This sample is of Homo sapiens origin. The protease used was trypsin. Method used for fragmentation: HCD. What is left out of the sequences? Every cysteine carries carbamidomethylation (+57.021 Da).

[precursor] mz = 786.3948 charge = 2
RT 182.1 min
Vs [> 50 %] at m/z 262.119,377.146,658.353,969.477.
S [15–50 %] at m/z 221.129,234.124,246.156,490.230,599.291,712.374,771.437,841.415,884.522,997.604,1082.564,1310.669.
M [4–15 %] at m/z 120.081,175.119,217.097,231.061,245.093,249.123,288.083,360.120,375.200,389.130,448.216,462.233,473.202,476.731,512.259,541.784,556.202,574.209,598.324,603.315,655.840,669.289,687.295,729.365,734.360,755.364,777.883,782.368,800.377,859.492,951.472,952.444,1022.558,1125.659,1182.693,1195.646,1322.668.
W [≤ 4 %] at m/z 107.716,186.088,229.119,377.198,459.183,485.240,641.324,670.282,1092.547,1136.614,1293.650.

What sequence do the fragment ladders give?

Given a precursor m/z of 786.3948 and a charge of 2+, the neutral mass equals 1570.775 Da.

y series, reading in from the C-terminus, initial value water plus a proton (19.018):
y1 175.119: +156.101 = R
y2 246.156: +71.037 = A
y3 375.200: +129.044 = E
y4 512.259: +137.059 = H
y5 599.291: +87.032 = S
y6 712.374: +113.083 = L/I
y7 841.415: +129.041 = E
y8 969.477: +128.062 = Q
y9 1082.564: +113.087 = L/I
y10 1195.646: +113.082 = L/I
y11 1310.669: +115.023 = D
Remaining mass between the last y ion and MH+: 261.11 = a mass that would fit F + N

Starting from a proton (1.007), the b series reads from the N-terminus:
b2 262.119: +261.112 = a mass that would fit F + N
b3 377.146: +115.027 = D
b4 490.230: +113.084 = L/I
b5 603.315: +113.085 = L/I

From these steps alone: [gap 261.112]DLLQELSHEAR. Leu and Ile weigh the same, so both are written L.

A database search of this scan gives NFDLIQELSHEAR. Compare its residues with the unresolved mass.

261.112 Da is NF, whose residues add up to 261.111.
Whole peptide: calculated 1570.774 Da, measured 1570.775.

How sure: firm
Annotation:
- 120.08: imm F
- 175.12: y1+
- 229.12: int DL
- 234.12: a2+
- 245.09: b2-NH3+
- 246.16: y2+
- 262.12: b2+
- 360.12: b3-NH3+
- 375.20: y3+
- 377.15: b3+
- 462.23: a4+
- 473.20: b4-NH3+
- 476.73: y8-NH3++
- 485.24: y8++
- 490.23: b4+
- 512.26: y4+
- 541.78: y9++
- 598.32: y10++
- 599.29: y5+
- 603.32: b5+
- 655.84: y11++
- 712.37: y6+
- 777.88: precursor-NH3++
- 841.42: y7+
- 951.47: y8-H2O+
- 952.44: y8-NH3+
- 969.48: y8+
- 1082.56: y9+
- 1195.65: y10+
- 1293.65: y11-NH3+
- 1310.67: y11+